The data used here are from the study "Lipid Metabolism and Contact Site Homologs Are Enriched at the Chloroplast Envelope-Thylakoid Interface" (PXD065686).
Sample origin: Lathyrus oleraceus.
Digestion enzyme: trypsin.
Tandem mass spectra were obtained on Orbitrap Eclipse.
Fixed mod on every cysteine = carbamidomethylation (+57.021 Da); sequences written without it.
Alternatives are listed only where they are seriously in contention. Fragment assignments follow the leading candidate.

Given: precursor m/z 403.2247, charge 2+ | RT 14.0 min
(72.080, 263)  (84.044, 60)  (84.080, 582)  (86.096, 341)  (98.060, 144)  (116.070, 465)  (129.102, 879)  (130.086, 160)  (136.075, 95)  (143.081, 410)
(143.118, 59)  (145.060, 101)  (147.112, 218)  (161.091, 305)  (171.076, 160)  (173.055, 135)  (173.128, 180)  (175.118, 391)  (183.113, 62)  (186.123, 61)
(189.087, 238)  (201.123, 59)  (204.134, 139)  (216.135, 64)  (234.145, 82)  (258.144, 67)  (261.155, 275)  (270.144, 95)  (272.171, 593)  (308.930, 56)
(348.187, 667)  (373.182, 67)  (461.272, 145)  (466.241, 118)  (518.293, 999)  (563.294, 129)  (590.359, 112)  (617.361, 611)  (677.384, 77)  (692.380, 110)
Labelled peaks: 147.11: y1 +K, 204.13: y2 +G, 261.16: y3 +G, 348.19: y4 +S, 461.27: y5 +I, 518.29: y6 +G, 617.36: y7 +V, 189.09: b2 +ST, 129.10: y1-H2O, 130.09: y1-NH3, 186.12: y2-H2O, 171.08: b2-H2O, 270.14: b3-H2O, 161.09: a2, 145.06: int. SG, 173.13: int. TV-CO, 183.11: int. TV-H2O, 201.12: int. TV, 258.14: int. TVG, 72.08: immonium V, 84.08: immonium K-NH3, 86.10: immonium L/I
Top candidate: STVGISGGK (prob. 0.99)
PTMs: none
Mass error: +0.9 ppm
Explained intensity: 68%
Backbone bonds with an ion: 7 of 8
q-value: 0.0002
Protein match: Peptidase S49 domain-containing protein (KIW84_010733, A0A9D4YPC1)
Taxon: Pisum sativum
Residues the ladder does not order: S1-T2